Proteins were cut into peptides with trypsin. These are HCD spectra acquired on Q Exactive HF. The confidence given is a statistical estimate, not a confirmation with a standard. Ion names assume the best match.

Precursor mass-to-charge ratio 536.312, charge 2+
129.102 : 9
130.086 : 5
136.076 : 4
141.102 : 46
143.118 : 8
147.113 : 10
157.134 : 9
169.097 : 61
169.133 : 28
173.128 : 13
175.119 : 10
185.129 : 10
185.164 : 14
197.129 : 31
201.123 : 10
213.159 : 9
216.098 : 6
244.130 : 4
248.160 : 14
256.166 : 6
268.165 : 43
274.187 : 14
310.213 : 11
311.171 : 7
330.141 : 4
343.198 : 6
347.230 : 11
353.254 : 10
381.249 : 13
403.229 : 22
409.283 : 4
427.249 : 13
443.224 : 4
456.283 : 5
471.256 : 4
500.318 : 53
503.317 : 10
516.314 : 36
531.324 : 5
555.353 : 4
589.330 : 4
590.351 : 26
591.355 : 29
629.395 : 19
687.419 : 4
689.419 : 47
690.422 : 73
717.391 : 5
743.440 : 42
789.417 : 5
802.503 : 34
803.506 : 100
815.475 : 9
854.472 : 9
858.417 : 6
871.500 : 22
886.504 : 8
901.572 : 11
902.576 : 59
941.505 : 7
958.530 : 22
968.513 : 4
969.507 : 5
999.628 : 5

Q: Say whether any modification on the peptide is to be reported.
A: The answer is no.

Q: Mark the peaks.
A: y1 +R = 175.119, y2 +V = 274.187, y3 +E = 403.229, y4 +I = 516.314, y5 +L = 629.395, y6 +N = 743.440, y7 +Q = 871.500, y8 +S = 958.530, b2 +LS = 201.123, b4 +QN = 443.224, y7-17 = 854.472, y7-18^2+ = 427.249, y8-17 = 941.505, y8-17^2+ = 471.256, b3-18 = 311.171, a2 = 173.128, internal-SQN = 330.141

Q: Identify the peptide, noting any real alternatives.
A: LSQNLIEVR
Confidence in the match: very high
Other contenders: none found

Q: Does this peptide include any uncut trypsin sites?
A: No missed cleavages.

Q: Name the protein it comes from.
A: Sulfide:quinone oxidoreductase, mitochondrial (F2P81_006870, A0A6A4TFL4), residues 169 to 177 (other genes whose proteins hold it: 2).

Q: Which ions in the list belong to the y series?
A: y1, y2, y3, y4, y5, y6, y7 and y8.

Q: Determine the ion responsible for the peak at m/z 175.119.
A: The peak at m/z 175.119 is y1: the last residue (R), charge 1+.